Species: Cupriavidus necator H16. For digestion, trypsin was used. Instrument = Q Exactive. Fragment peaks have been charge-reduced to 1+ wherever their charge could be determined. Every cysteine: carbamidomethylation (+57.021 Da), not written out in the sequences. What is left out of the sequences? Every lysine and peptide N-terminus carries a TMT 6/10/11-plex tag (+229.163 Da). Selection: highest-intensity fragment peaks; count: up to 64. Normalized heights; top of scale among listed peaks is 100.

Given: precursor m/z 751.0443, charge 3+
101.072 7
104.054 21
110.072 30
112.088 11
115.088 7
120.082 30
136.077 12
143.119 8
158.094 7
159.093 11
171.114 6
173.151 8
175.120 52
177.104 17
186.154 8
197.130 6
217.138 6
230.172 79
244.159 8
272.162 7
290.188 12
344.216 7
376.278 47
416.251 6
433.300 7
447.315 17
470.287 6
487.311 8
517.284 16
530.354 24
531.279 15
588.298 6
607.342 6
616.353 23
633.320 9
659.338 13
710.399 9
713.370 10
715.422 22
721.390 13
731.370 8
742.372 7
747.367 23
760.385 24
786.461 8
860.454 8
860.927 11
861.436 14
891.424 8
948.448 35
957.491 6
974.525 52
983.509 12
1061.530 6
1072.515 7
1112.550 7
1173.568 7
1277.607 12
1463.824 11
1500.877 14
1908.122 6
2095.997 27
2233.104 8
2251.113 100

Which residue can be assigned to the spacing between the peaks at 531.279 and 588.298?
Gap 57.019: glycine (G), residue mass 57.021.

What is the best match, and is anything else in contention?
WDGATMGLTDMINEGVRR [99%]

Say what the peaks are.
2251.113 prec, 230.172 whole tag, 175.120 y1, 974.525 y8, 948.448 b7, 760.385 b5, 616.353 y5, 104.054 Imm-M, 531.279 b2, 659.338 b4, 1277.607 b10, 860.927 y16++, 112.088 Imm-R-NH3, 159.093 Imm-W, 713.370 y6-NH3, 244.159 y4++, 891.424 b6, 487.311 y4, 742.372 b5-H2O, 1072.515 y9-NH3, 272.162 int GLT, 1173.568 y10-NH3, 158.094 y1-NH3, 470.287 y4-NH3, 1061.530 b8, 957.491 y8-NH3, 416.251 b1, 588.298 b3

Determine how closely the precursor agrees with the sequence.
The theoretical m/z is 751.0435, which gives an error of +1.0 ppm.

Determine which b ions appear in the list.
b1, b2, b3, b4, b5, b6, b7, b8 and b10.

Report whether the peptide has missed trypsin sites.
Missed sites: 1, after R17.

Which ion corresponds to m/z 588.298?
For m/z 588.298, the assignment is b3: the first 3 residues (WDG), charge 1+.